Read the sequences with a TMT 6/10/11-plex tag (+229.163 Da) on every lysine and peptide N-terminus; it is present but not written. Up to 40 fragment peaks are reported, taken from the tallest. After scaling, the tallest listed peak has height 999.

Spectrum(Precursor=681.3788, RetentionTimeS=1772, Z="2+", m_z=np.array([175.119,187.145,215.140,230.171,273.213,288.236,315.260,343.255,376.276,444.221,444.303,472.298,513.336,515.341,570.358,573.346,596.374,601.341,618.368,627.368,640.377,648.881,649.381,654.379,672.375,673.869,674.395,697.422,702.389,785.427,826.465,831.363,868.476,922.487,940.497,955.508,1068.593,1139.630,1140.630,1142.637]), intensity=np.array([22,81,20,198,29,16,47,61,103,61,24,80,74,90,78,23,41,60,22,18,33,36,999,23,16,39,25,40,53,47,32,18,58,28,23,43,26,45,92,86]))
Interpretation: LEETM[Oxidation]HK [confident]
PTMs: oxidation on M5 | Molecular formula: C53[13C]8H102N12[15N]2O18S | Share of listed intensity explained: 69% | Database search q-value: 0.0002 | Precursor neutral mass: 1360.743 Da | Order taken from the database: none
Ion assignments: 649.381 = precursor-CH4SO++, 230.171 = whole tag, 376.276 = y1, 472.298 = b2, 513.336 = y2, 343.255 = b1, 601.341 = b3, 702.389 = b4, 785.427 = b5-CH4SO, 315.260 = a1, 955.508 = y6-CH4SO, 596.374 = y3-CH4SO, 697.422 = y4-CH4SO, 826.465 = y5-CH4SO, 922.487 = b6-CH4SO, 674.395 = a4, 444.303 = a2, 573.346 = a3, 672.375 = precursor-H2O++

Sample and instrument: The analysed material came from Drosophila melanogaster. Sample details: run type: fraction series; strain: w1118; material: thorax (skeletal muscle), male; mixed conditions: age 1 week and 8 weeks; fraction: 15. Digest: trypsin. Run on Orbitrap Fusion, fragmented with HCD.